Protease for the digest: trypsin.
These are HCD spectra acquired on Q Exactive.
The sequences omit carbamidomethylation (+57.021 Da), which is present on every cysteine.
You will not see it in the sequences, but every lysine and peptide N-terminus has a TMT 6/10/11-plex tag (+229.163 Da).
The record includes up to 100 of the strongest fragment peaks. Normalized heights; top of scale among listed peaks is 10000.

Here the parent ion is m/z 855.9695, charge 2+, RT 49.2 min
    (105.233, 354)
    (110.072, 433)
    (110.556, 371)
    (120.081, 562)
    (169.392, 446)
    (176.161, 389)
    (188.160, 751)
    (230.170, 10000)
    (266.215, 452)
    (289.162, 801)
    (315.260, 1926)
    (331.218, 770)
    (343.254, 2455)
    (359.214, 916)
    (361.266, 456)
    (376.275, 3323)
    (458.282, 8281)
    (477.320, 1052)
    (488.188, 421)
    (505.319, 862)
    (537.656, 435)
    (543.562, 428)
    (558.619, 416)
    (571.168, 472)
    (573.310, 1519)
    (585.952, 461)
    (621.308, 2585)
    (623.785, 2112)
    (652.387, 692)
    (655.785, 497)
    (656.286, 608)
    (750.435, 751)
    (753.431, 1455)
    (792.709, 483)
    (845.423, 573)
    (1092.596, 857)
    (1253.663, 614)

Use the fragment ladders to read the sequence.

The precursor has m/z 855.9695 and charge 2+, which gives a neutral mass of 1709.924 Da.

Take water plus a proton (19.018) as the start and read the y series from the C-terminus:
y1 376.275: +357.257 = K(+229.16)
y2 505.319: +129.044 = E
y3 652.387: +147.068 = F
y4 753.431: +101.044 = T
y ion 1253.663: +500.232 = an open gap
Delta (MH+ - last y): 457.27 = a gap consistent with D + L/I, or E + V, or M + P, or N + N, after taking off the terminal +229.16

We read the b series from the N-terminus, starting from a proton (1.007):
b1 343.254: +342.247 = L/I with the terminal +229.16
b2 458.282: +115.028 = possibly D
b3 573.310: +115.028 = D
b ion 845.423: +272.113 = an open gap

The complement of y 753.431 lies 113.09 from b 845.423: L/I

The steps fix L[115.028]D[272.113]LTFEK, where a mass stands for residues that they leave open. I and L are not distinguished.

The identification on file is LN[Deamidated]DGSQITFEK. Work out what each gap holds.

- N[Deamidated]: calculated 115.027, observed 115.028
- GSQ: calculated 272.112, observed 272.113
The whole peptide comes to 1709.924 Da, against 1709.924 measured.

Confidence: 99%
Interpreted peaks: 230.17 tag ion, 458.28 b2, 376.28 y1, 343.25 b1, 315.26 a1, 573.31 b3, 753.43 y4, 505.32 y2, 652.39 y3, 1253.66 y9, 845.42 b6, 120.08 immonium F